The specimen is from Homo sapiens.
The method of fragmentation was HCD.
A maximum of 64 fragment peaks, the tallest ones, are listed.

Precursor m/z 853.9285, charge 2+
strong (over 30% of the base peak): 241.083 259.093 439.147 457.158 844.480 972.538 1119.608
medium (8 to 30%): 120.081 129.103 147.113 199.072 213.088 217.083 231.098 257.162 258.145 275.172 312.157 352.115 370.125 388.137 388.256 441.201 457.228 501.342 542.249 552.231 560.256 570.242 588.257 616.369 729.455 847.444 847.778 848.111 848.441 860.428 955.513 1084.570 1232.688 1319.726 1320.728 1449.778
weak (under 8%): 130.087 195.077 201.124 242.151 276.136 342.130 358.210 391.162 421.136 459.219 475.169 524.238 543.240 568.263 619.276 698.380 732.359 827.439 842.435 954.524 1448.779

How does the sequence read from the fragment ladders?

Since the precursor at m/z 853.9285 has charge 2+, its neutral mass is 1705.842 Da.

The y series is read from the C-terminus and starts from water plus a proton (19.018):
y1 147.113: +128.095 = K
y2 275.172: +128.059 = Q
y3 388.256: +113.084 = L/I
y4 501.342: +113.086 = L/I
y5 616.369: +115.027 = D
y6 729.455: +113.086 = L/I
y7 844.480: +115.025 = D
y8 972.538: +128.058 = Q
y9 1119.608: +147.070 = F
y10 1232.688: +113.080 = L/I
y11 1319.726: +87.038 = S
y12 1448.779: +129.053 = E
From the last y ion up to MH+: 258.07 = a gap consistent with E + E

Take a proton (1.007) as the start and read the b series from the N-terminus:
b2 259.093: +258.086 = a gap consistent with E + E
b3 388.137: +129.044 = E
b4 475.169: +87.032 = S
b5 588.257: +113.088 = L/I

These singly charged ions give only part of the sequence: (258.086 Da)ESLFQDLDLLQK. L is written for L/I.

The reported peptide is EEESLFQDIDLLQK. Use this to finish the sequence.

Gap 258.086 -> EE (258.085)
Peptide mass: 1705.841 Da (calculated).

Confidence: high
Identified fragments: 147.11 y1 | 275.17 y2 | 388.26 y3 | 501.34 y4 | 616.37 y5 | 729.46 y6 | 844.48 y7 | 972.54 y8 | 1119.61 y9 | 1232.69 y10 | 1319.73 y11 | 1448.78 y12 | 259.09 b2 | 388.14 b3 | 475.17 b4 | 588.26 b5 | 129.10 y1-H2O | 130.09 y1-NH3 | 257.16 y2-H2O | 258.15 y2-NH3 | 954.52 y8-H2O | 955.51 y8-NH3 | 241.08 b2-H2O | 370.13 b3-H2O | 457.16 b4-H2O | 570.24 b5-H2O | 231.10 a2 | 560.26 a5 | 199.07 internal ES-H2O | 201.12 internal SL | 217.08 internal ES | 242.15 internal LQ | 276.14 internal FQ | 391.16 internal FQD | 457.23 internal DIDL | 120.08 Imm-F | 1320.73 y11 13C | 1449.78 y12 13C